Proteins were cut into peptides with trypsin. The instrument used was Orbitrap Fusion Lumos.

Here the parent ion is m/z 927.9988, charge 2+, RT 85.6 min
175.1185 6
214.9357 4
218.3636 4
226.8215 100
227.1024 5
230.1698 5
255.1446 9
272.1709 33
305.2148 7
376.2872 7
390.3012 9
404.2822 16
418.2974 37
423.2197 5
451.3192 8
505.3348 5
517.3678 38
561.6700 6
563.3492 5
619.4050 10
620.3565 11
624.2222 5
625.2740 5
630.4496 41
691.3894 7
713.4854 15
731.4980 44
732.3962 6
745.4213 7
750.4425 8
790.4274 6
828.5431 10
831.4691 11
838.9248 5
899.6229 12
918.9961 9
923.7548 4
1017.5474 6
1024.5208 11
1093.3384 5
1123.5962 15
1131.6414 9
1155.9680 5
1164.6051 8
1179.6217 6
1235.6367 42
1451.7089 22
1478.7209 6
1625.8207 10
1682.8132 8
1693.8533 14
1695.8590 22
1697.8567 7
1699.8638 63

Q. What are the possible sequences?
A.
#1 [TMTpro]-VTDAGFEVFALEPR (very high)

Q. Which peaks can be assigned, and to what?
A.
175.12 → y1 +R
272.17 → y2 +P
732.40 → y6
831.47 → y7 +V
1164.61 → y10 +GFE
1235.64 → y11 +A
1451.71 → y13 +TD
404.28 → b1 +[TMTpro]-V
505.33 → b2 +T
620.36 → b3 +D
691.39 → b4 +A
1024.52 → b7 +GFE
1123.60 → b8 +V
255.14 → y2-NH3
376.29 → a1
919.00 → prec-H2O^2
305.21 → whole tag

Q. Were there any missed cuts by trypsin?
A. No missed cleavages.